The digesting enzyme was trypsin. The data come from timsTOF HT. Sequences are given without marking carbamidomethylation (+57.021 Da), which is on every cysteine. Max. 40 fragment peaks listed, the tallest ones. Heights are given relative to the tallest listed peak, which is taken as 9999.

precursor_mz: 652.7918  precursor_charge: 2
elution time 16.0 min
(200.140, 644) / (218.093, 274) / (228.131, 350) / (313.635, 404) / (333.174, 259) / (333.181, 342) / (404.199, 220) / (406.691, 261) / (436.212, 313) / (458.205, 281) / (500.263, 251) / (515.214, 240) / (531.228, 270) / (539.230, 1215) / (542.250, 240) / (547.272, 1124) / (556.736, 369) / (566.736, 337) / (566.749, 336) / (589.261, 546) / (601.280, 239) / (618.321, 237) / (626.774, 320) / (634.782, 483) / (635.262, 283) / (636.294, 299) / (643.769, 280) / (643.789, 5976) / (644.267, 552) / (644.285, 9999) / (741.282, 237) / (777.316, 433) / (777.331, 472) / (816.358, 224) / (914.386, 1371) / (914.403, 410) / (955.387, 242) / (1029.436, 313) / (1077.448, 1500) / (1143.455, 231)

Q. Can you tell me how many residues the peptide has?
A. The peptide is 11 residues long.

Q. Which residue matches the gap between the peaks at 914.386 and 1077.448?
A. The spacing of 163.062 matches tyrosine (Y), whose residue mass is 163.063.

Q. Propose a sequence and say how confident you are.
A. QVYHDDVDGEK
How sure: 99%

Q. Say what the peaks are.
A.
a2: 200.140
b2: 228.131
b5-NH3²⁺: 313.635
y3: 333.174
b9²⁺: 515.214
y9²⁺: 539.230
y5: 547.272
precursor-H2O²⁺: 643.789
precursor-NH3²⁺: 644.285
b6-NH3: 741.282
y7: 777.331
y8: 914.386
b8-NH3: 955.387
b9: 1029.436
y9: 1077.448

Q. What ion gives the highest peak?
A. Identity of m/z 644.285: precursor-NH3²⁺ - the whole peptide after loss of ammonia.

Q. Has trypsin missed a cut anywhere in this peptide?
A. None.

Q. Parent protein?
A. VCBS repeat-containing protein (NEF87_004126, A0ABY6HWT4), residues 253 to 263.

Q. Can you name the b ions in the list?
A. b2 and b9.